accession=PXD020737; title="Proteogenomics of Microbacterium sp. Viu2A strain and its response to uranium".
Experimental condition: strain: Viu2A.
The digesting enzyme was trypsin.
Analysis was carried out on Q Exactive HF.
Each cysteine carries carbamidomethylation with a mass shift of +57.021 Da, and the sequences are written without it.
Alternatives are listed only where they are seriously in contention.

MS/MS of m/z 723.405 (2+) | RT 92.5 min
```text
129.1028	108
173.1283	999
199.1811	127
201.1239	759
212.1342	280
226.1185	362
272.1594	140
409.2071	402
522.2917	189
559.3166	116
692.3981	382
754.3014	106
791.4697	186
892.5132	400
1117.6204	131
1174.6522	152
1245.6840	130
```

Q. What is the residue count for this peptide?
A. 14 residues long.

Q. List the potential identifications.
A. SLAGPQTVAVIFDK
Estimated confidence: 99%

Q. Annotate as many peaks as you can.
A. 173.1283 = a2; 201.1239 = b2; 409.2071 = y3; 892.5132 = y8; 692.3981 = y6; 226.1185 = int. PQ; 522.2917 = y4; 791.4697 = y7; 1174.6522 = y11; 272.1594 = b3; 1117.6204 = y10; 1245.6840 = y12; 559.3166 = y10(2+); 129.1028 = y1-H2O

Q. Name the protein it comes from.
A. Ornithine carbamoyltransferase (argF, A0ACD4B9J5, Microbacterium maritypicum), residues 35 to 48.